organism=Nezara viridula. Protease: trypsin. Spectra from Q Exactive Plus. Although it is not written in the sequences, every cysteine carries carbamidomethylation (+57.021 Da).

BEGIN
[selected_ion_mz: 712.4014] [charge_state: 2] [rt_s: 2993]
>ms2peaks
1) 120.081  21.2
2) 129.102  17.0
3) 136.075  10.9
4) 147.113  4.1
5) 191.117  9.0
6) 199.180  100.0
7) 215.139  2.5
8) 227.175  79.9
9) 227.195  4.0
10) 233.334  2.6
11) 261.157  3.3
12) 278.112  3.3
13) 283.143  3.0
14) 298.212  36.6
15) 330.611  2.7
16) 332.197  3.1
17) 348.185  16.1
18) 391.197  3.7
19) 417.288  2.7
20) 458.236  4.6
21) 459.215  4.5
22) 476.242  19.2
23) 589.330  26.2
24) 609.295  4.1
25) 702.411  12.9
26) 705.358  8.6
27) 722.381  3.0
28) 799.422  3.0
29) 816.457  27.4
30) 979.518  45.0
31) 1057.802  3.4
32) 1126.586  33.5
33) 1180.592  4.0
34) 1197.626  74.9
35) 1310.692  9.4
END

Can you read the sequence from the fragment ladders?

The precursor has m/z 712.4014 and charge 2+, which gives a neutral mass of 1422.788 Da.

y ladder, read from the C-terminal end, beginning with water plus a proton (19.018):
y1 147.113: +128.095 = K
y2 261.157: +114.044 = N
y3 348.185: +87.028 = S
y4 476.242: +128.057 = Q
y5 589.330: +113.088 = L/I
y6 702.411: +113.081 = L/I
y7 816.457: +114.046 = N
y8 979.518: +163.061 = Y
y9 1126.586: +147.068 = F
y10 1197.626: +71.040 = A
y11 1310.692: +113.066 = L/I
From the end of the y ladder to the whole peptide (MH+): 113.10 = L/I

From the N-terminus, the b series, with one proton (1.007) as its origin:
b2 227.175: +226.168 = a gap consistent with L/I + L/I
b3 298.212: +71.037 = A
b(n) 722.381: +424.169 = an unread stretch

So the match is ILAFYNLLQSNK, and its mass works out to 1422.787 Da. The masses do not tell L from I, so that choice is not read from the ladders.

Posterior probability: 0.99
Annotated peaks: y1 at 147.113, y2 at 261.157, y3 at 348.185, y4 at 476.242, y5 at 589.330, y6 at 702.411, y7 at 816.457, y8 at 979.518, y9 at 1126.586, y10 at 1197.626, y11 at 1310.692, b2 at 227.175, b3 at 298.212, b6 at 722.381, y1-H2O at 129.102, y4-H2O at 458.236, y4-NH3 at 459.215, y7-NH3 at 799.422, y10-NH3 at 1180.592, b6-NH3 at 705.358, a2 at 199.180, int YN at 278.112, int LAF at 332.197, int YNL at 391.197, Imm-F at 120.081, Imm-Y at 136.075